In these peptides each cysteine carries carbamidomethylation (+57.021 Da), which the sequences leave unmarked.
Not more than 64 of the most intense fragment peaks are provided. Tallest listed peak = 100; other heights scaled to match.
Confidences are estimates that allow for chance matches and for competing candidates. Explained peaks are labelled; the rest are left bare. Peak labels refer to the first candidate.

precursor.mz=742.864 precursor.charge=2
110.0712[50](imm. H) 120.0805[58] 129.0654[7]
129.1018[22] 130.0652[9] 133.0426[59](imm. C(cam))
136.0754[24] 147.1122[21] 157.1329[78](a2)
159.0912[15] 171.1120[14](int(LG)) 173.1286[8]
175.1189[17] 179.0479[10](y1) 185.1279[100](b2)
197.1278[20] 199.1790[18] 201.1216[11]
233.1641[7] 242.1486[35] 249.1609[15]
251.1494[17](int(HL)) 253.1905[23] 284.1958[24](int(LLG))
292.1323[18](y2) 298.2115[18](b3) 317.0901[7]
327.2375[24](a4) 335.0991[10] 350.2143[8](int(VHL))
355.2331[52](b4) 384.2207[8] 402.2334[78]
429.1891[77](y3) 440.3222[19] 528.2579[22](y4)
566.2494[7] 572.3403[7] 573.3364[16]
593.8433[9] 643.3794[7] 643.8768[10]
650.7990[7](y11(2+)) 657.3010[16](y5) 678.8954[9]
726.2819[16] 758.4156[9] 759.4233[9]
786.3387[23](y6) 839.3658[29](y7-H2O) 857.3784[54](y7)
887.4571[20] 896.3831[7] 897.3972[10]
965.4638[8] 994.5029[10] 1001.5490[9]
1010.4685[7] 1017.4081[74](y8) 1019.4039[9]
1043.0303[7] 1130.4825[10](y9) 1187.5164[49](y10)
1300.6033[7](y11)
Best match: ALLGLCAEEVHLC 0.99
PTMs: only the fixed ones
Elemental formula: C63H105N17O20S2
Monoisotopic mass: 1483.7163 Da
Matched intensity: 58%
Measured neutral mass: 1483.713 Da
Order taken from the database: A1-L2

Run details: The biological material was derived from Homo sapiens. Sample details: strain: K562; treatment: none (nuclear proteome); extract: nuclear extract, FASP digest; method: label-free, SAX fractionation; fraction: SAX pH 6. Fragmentation | HCD.